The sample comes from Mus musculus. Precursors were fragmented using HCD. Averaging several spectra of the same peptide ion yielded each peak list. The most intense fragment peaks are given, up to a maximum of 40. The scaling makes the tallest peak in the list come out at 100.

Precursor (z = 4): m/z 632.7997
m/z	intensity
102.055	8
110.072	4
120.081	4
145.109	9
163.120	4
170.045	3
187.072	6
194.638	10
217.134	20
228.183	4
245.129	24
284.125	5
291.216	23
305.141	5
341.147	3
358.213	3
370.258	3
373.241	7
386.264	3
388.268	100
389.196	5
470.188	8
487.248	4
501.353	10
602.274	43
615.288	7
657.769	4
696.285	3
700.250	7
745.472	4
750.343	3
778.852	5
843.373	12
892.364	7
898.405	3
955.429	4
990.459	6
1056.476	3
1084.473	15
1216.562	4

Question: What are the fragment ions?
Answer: {"imm E": 102.055, "imm H": 110.072, "imm F": 120.081, "cleaved tag": 145.109, "int(GE)": 187.072, "y2++": 194.638, "int(PF-CO)": 217.134, "int(PF)": 245.129, "int(EPG)": 284.125, "y1": 291.216, "b1": 305.141, "int(PGEG)": 341.147, "int(PFI)": 358.213, "y2-H2O": 370.258, "y5++": 373.241, "y2": 388.268, "int(PGPH)": 389.196, "int(PGEGE)": 470.188, "b3-H3PO4": 487.248, "y3": 501.353, "b4-H3PO4": 602.274, "int(PGPHPE)": 615.288, "b10++": 657.769, "b4": 700.250, "y5": 745.472, "b13-H3PO4++": 750.343, "b14-H3PO4++": 778.852, "b15-H3PO4++": 843.373, "b15++": 892.364, "b8-H3PO4": 990.459, "b10-H3PO4": 1216.562}

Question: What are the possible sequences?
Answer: (itraq4)-C(cam)LS(ph)DPGPHPEPGEGEPFIPK(itraq4) (prob. 99%)